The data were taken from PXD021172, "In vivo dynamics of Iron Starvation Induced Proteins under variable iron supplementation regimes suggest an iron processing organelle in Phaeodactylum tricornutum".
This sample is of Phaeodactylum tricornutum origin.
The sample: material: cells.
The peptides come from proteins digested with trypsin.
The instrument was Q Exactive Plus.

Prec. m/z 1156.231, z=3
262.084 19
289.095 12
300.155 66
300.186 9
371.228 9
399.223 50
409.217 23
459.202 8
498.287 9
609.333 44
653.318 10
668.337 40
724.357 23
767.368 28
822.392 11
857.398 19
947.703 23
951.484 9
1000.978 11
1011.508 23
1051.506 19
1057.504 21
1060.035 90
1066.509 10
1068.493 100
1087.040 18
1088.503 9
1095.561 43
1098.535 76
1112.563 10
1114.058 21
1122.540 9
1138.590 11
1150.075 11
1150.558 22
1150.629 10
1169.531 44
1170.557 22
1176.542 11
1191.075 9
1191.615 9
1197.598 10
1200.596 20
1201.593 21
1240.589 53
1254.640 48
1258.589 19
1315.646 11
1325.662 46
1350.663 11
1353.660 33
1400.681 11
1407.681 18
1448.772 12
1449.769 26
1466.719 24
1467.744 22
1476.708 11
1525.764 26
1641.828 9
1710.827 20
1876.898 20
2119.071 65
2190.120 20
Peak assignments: 668.34 y6+, 1068.49 y10+, 1169.53 y11+ +T, 1240.59 y12+ +A, 1353.66 y13+ +L, 1466.72 y14+ +L, 1710.83 y16+ +ED, 1258.59 y23++, 1350.66 y25++ +AI, 1407.68 y26++ +N, 1122.54 y31+++, 300.19 b3+ +TVV, 653.32 b6+ +TDH, 767.37 b7+ +N, 951.48 b9+ +AI, 1088.50 b10+ +D(+21.98), 1201.59 b11+ +L, 822.39 b15++, 1000.98 b18++ +IED, 1057.50 b19++ +L, 1114.06 b20++ +L, 1191.08 b22-H2O++, 1191.62 b22-NH3++, 1150.56 prec-NH3+++, 371.23 int(KIE)
ID: TVVTDHNAIDLDQAKIEDLLATPSTDTFSSAR with a sodium ion in place of a proton (+21.982 Da) (unlocalised)
Estimated confidence: 40%
Measured neutral mass: 3465.671 Da